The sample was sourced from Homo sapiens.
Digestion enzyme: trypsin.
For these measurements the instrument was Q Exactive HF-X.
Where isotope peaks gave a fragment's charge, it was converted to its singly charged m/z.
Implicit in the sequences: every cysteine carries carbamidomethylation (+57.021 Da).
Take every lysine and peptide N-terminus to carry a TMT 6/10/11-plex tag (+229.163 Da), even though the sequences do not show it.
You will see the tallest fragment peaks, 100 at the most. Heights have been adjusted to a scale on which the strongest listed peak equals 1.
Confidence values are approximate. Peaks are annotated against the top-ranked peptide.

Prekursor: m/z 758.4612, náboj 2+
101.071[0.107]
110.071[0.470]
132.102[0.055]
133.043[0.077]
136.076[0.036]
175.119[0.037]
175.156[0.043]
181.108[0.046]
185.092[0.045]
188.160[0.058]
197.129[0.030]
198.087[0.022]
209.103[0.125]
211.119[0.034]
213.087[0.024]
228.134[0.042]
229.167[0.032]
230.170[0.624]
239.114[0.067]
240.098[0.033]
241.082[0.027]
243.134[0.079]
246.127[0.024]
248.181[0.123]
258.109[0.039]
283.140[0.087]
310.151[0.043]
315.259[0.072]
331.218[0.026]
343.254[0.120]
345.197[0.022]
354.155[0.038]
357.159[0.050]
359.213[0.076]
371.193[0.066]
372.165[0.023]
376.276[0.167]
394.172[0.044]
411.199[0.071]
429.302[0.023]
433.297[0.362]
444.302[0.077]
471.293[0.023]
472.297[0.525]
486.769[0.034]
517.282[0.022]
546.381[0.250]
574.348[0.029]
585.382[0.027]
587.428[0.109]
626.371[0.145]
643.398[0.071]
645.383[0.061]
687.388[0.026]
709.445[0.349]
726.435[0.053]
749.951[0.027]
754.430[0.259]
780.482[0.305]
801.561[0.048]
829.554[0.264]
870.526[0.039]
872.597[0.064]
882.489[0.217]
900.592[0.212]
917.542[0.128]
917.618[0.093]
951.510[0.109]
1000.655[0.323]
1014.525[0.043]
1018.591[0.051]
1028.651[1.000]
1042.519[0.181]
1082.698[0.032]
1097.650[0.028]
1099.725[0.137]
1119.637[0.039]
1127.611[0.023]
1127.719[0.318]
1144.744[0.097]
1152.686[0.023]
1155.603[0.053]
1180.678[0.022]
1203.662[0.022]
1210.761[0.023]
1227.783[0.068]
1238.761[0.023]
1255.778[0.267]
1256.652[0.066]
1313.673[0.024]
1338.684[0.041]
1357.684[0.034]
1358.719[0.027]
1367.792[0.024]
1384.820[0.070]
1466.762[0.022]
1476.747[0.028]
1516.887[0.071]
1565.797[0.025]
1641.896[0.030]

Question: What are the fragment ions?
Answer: y1+ 132.102, b1+ 587.428, b3+ 829.554, b4+ 900.592, b5+ 1028.651, b6+ 1127.719, b7+ 1255.778, b8+ 1384.820, y2-H2O+ 243.134, y3-H2O+ 371.193, b7-NH3+ 1238.761, b8-NH3+ 1367.792, a3+ 801.561, a4+ 872.597, a5+ 1000.655, a6+ 1099.725, a7+ 1227.783, parent-NH3++ 749.951, imm Q 101.071, tag ion 230.170

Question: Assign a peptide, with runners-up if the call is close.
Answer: KLEAQVQEL
Probability: 0.99